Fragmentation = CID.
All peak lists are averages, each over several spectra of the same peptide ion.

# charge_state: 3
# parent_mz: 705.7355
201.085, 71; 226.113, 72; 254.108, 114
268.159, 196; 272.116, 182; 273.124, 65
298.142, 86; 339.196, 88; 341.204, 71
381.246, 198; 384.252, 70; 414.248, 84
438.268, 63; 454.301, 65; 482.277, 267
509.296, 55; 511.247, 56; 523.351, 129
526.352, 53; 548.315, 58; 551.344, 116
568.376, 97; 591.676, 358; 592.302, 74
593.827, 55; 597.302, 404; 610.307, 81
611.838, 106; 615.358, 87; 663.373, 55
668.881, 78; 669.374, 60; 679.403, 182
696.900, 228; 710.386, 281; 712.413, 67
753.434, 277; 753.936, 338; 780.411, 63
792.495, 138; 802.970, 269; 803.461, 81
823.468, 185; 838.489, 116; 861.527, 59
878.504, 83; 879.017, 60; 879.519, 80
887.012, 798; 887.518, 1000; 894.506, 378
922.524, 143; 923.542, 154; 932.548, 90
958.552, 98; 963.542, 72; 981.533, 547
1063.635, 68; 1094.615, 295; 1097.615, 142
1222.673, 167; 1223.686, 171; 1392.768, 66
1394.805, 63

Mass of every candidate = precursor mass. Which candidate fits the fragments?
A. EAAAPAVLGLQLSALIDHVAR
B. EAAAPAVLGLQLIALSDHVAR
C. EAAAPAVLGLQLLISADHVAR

The answer is EAAAPAVLGLQLSALIDHVAR, option A. The counts of b and y ions that match are 21 for A, 18 for B and 18 for C.

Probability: 0.99
Marked peaks:
y(4)+	482.28
y(5)+	597.30
y(6)+	710.39
y(7)+	823.47
y(8)+	894.51
y(9)+	981.53
y(10)+	1094.62
y(11)+	1222.67
y(11)++	611.84
y(13)+	1392.77
y(13)++	696.90
y(14)++	753.43
y(15)++	802.97
y(16)++	838.49
y(17)++	887.01
y(18)++	922.52
y(18)+++	615.36
b(2)+	201.09
b(3)+	272.12
b(6)+	511.25
b(7)+	610.31
b(9)+	780.41
y(9)-H2O+	963.54
y(17)-NH3++	878.50
b(3)-H2O+	254.11
b(7)-H2O+	592.30
internal-PAV	268.16
internal-APAV	339.20
internal-PAVL	381.25
internal-PAVLG	438.27
internal-PAVLGL	551.34
b(3)+ iso1	273.12
y(14)++ iso1	753.94
y(15)++ iso1	803.46
y(17)-NH3++ iso1	879.02
y(17)-NH3++ iso2	879.52
y(17)++ iso1	887.52
y(11)+ iso1	1223.69